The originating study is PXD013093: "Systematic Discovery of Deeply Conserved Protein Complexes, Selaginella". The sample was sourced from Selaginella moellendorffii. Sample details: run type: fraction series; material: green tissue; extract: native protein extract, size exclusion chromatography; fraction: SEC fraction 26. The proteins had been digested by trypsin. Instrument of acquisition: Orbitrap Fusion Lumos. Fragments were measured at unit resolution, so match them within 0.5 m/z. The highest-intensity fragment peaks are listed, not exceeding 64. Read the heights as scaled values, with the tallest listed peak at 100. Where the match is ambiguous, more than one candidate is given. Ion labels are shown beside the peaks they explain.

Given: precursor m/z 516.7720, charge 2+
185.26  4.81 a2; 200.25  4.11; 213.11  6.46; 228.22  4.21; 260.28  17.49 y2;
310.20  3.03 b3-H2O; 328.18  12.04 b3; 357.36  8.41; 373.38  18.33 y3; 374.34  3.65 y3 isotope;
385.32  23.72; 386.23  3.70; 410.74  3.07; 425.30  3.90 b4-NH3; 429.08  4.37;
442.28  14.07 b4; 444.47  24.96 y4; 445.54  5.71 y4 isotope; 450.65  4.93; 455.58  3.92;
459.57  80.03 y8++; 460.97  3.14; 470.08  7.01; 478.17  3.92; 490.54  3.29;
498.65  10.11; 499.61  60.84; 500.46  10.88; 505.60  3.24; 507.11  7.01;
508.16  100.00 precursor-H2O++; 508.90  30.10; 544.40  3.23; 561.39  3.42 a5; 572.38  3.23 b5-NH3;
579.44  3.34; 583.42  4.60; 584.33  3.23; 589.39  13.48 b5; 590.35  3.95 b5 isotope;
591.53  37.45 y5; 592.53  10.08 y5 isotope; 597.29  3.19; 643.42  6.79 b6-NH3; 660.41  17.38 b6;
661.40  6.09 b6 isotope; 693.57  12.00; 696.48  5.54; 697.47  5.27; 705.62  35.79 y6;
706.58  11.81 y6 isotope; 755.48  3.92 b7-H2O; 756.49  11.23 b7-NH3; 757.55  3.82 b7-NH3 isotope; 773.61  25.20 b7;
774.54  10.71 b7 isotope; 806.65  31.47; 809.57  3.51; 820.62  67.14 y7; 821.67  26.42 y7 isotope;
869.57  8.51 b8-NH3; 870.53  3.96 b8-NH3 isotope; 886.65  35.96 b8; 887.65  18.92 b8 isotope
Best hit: DPDNFALLK, 99%
Molecular formula: C47H73N11O15 | Intensity explained: 70% | Cleavages seen: 8 of 8 | Taxon: Selaginella moellendorffii | Residues the ladder does not order: none